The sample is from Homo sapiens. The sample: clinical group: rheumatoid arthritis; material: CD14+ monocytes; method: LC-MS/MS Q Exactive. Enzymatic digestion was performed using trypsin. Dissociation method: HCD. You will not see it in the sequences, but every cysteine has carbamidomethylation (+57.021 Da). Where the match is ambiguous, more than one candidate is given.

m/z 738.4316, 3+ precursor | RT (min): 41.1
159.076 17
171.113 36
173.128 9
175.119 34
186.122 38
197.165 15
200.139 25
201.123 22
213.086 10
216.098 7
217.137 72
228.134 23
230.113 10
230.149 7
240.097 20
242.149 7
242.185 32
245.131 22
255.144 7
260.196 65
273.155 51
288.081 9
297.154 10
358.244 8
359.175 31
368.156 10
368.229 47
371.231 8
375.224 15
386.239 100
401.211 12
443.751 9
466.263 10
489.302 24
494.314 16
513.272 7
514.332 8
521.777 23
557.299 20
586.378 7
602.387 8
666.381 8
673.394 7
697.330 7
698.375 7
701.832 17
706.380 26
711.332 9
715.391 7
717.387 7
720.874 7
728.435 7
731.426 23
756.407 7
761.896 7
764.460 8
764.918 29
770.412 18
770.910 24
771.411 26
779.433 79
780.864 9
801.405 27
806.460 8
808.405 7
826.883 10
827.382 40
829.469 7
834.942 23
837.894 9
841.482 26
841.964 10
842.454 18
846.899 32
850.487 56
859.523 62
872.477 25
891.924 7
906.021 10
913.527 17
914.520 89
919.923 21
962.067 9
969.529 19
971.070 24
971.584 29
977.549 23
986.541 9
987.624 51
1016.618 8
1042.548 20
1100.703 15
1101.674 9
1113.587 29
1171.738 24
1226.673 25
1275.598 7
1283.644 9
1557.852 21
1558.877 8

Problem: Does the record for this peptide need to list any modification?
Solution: Modifications to report: none.

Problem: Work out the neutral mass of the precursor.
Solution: Multiplying (m/z − 1.00728) by 3 gives a neutral mass of 2212.273 Da.

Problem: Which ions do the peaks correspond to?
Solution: 260.196 -> y2 +IK; 489.302 -> y4 +TQ; 602.387 -> y5 +L; 731.426 -> y6 +E; 859.523 -> y7 +K; 987.624 -> y8 +K; 494.314 -> y8^2+; 1100.703 -> y9 +I; 1171.738 -> y10 +A; 586.378 -> y10^2+; 764.460 -> y13^2+ +DLQ; 850.487 -> y15^2+ +GD; 914.520 -> y16^2+ +K; 971.070 -> y17^2+ +L; 273.155 -> b3 +SGK; 386.239 -> b4 +L; 514.332 -> b5 +K; 801.405 -> b8 +GDD; 401.211 -> b8^2+; 1042.548 -> b10 +LQ; 521.777 -> b10^2+; 1113.587 -> b11 +A; 557.299 -> b11^2+; 1226.673 -> b12 +I; 806.460 -> b15^2+ +KKE; 913.527 -> b17^2+ +LT; 977.549 -> b18^2+ +Q; 242.185 -> y2-H2O; 371.231 -> y3-NH3; 841.482 -> y15-H2O^2+; 841.964 -> y15-NH3^2+; 906.021 -> y16-NH3^2+; 962.067 -> y17-H2O^2+; 255.144 -> b3-H2O; 368.229 -> b4-H2O; 513.272 -> b10-NH3^2+; 358.244 -> a4; 186.122 -> internal GK; 230.113 -> internal TQ; 242.149 -> internal LQ; 288.081 -> internal GDD

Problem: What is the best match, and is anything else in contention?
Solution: {"SGKLKGDDLQAIKKELTQIK": "99%"}

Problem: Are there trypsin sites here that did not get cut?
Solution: 4 missed: after K3, K5, K13 and K14.

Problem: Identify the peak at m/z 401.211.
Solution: The identity of the m/z 401.211 peak is b8^2+: the first 8 residues (SGKLKGDD), charge 2+.